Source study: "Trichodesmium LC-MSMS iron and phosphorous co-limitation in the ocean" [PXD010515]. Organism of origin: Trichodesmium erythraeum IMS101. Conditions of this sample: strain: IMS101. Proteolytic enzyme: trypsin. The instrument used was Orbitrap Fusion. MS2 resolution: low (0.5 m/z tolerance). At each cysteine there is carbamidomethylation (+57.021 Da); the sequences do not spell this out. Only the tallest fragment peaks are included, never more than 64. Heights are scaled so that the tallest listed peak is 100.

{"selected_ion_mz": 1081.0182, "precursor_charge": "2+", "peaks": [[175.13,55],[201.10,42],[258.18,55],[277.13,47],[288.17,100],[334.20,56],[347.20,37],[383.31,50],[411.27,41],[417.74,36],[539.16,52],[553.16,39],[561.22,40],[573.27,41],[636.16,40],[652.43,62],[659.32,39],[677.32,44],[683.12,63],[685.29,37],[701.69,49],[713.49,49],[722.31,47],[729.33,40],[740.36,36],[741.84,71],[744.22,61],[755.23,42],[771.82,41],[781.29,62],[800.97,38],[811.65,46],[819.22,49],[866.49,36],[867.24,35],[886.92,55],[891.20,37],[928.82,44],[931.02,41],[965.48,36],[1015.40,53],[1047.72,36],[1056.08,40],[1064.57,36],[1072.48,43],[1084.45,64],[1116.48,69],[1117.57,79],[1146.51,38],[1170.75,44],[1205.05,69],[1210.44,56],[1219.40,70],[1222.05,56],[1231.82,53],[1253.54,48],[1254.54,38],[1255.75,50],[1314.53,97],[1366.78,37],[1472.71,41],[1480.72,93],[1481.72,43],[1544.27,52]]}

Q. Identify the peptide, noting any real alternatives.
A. {"ADAFYINLHTENNPSGELR": "confident"}

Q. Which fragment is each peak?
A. 175.13 [y1] | 288.17 [y2] | 561.22 [y5] | 1015.40 [y9] | 1116.48 [y10] | 1253.54 [y11] | 1366.78 [y12] | 1480.72 [y13] | 258.18 [b3] | 1146.51 [b10] | 1254.54 [y11 M+1] | 1481.72 [y13 M+1]

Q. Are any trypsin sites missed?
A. None were missed.

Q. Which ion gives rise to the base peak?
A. m/z 288.17 is y2: the last 2 residues (LR), charge 1+.